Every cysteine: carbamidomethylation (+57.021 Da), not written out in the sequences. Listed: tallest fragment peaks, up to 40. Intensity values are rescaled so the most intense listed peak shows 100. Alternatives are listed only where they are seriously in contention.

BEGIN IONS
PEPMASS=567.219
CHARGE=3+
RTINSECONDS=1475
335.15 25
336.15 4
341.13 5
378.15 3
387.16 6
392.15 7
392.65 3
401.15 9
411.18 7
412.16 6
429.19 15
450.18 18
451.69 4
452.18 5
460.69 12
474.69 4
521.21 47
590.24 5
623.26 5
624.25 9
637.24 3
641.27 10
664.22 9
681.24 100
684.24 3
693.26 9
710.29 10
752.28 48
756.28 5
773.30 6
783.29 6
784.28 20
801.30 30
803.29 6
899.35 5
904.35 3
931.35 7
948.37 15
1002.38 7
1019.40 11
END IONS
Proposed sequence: QYHPDCFACADCR (prob. 99%)
Chemical formula: C69H98N22O23S3 | Share of listed intensity explained: 85% | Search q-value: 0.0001 | Observed mass: 1698.635 Da
Peak assignments: 335.15 is y2 | 341.13 is y5++ | 392.15 is b6-H2O++ | 392.65 is b6-NH3++ | 401.15 is b6++ | 411.18 is b3-H2O | 412.16 is b3-NH3 | 429.19 is b3 | 450.18 is y3 | 474.69 is b7++ | 521.21 is y4 | 623.26 is b5-H2O | 624.25 is b5-NH3 | 641.27 is b5 | 664.22 is y5-NH3 | 681.24 is y5 | 752.28 is y6 | 773.30 is a6 | 783.29 is b6-H2O | 784.28 is b6-NH3 | 801.30 is b6 | 899.35 is y7 | 931.35 is b7-NH3 | 948.37 is b7 | 1002.38 is b8-NH3 | 1019.40 is b8

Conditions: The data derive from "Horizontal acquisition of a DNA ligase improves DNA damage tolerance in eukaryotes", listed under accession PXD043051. The sample material stems from Adineta vaga. Experimental condition: material: whole animal soluble protein extract. Peptides were generated by digestion with trypsin. The instrument in this experiment was timsTOF Pro.